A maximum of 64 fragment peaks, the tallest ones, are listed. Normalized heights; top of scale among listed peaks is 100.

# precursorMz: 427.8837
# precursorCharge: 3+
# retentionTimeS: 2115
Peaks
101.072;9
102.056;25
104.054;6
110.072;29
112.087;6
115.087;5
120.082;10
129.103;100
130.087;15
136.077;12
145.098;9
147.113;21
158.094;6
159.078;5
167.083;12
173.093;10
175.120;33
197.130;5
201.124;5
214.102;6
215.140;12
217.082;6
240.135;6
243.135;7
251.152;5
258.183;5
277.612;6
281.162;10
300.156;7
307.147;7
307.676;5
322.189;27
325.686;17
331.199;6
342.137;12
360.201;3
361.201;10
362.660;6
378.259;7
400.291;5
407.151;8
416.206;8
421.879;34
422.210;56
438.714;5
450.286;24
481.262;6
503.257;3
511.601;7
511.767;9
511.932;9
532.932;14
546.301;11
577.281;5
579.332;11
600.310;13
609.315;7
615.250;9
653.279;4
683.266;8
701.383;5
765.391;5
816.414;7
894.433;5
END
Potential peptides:
1. QMKEDAEKFR (0.99)
Formula: C54H88N16O18S; Mass error: +8.5 ppm; Intensity explained: 40%; Backbone bonds with an ion: 8 of 9; Measured neutral mass: 1280.629 Da; Stretches of unproven order: Q1-M2
Marked peaks: 101.072 = a1 | 102.056 = E immonium | 104.054 = M immonium | 112.087 = R-NH3 immonium | 120.082 = F immonium | 158.094 = y1-NH3 | 175.120 = y1 | 281.162 = y4-H2O^2 | 322.189 = y2 | 325.686 = y5^2 | 421.879 = precursor-H2O^3 | 422.210 = precursor-NH3^3 | 438.714 = y7-H2O^2 | 450.286 = y3 | 503.257 = y8-NH3^2 | 511.767 = y8^2 | 579.332 = y4 | 615.250 = b5-NH3 | 765.391 = y6 | 894.433 = y7

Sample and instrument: The analysed material came from Homo sapiens. Recorded for this sample: material: cell line; strain: TYKNU. Enzyme: trypsin. MS/MS fragmentation: HCD.